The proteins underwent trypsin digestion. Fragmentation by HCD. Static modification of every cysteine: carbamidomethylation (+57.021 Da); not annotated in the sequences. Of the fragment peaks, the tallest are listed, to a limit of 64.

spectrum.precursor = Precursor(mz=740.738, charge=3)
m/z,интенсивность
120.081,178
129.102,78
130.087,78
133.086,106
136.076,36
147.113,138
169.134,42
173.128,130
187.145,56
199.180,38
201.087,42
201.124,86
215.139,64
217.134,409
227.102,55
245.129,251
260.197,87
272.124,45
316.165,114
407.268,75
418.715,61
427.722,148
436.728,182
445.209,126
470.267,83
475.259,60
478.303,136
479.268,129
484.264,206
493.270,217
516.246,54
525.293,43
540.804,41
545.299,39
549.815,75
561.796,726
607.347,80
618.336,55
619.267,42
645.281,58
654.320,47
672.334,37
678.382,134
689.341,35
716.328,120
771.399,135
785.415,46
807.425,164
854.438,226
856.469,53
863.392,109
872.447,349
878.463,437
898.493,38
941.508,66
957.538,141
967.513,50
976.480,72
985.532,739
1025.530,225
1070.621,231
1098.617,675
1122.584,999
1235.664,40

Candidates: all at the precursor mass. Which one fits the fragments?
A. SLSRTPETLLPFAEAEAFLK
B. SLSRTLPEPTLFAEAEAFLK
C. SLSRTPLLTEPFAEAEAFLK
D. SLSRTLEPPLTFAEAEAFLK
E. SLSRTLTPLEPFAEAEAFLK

Candidate A.

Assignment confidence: 0.99
Fragment assignments:
ion	m/z
imm. F	120.081
y1-H2O	129.102
y1-NH3	130.087
y1	147.113
a2	173.128
internal TL-CO	187.145
internal AE	201.087
b2	201.124
internal TL	215.139
internal PF-CO	217.134
internal PE	227.102
internal PF	245.129
y2	260.197
internal AEA	272.124
internal PFA	316.165
y3	407.268
b8-H2O++	427.722
b8++	436.728
internal PFAE	445.209
y4	478.303
b9-H2O++	484.264
b9++	493.270
internal PFAEA	516.246
b10-H2O++	540.804
b5	545.299
b10++	549.815
y10++	561.796
y5	607.347
y11++	618.336
y6	678.382
b7	771.399
y7	807.425
b8-H2O	854.438
b8	872.447
y8	878.463
a9	957.538
b9-H2O	967.513
b9	985.532
y9	1025.530
a10	1070.621
b10	1098.617
y10	1122.584
y11	1235.664